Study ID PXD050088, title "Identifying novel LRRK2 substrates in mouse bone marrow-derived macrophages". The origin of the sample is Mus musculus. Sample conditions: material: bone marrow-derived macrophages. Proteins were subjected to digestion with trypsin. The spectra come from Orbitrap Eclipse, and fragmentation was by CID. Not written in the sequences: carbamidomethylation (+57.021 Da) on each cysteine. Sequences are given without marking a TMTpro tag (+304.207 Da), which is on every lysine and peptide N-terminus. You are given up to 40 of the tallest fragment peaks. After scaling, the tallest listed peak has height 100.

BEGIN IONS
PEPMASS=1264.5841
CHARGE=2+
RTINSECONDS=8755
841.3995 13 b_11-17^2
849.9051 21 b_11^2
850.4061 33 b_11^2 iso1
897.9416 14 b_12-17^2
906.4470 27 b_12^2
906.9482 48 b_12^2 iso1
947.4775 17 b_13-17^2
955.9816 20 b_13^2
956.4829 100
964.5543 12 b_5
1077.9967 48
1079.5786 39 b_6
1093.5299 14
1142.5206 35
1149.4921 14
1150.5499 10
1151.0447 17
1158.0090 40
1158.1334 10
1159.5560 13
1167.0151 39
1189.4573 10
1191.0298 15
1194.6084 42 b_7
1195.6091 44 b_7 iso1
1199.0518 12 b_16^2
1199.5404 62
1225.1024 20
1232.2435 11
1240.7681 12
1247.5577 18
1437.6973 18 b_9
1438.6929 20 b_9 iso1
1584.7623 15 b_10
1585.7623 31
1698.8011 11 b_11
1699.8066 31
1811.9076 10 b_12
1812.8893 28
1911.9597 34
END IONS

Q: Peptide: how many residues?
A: 17 residues long.

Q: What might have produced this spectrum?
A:
1) LNRFEDDNEFNLVY[+79.9663]ENL - 0.99

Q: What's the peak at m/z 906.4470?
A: Ion: b_12^2. m/z: 906.4470. Corresponds to the first 12 residues (LNRFEDDNEFNL), charge 2+.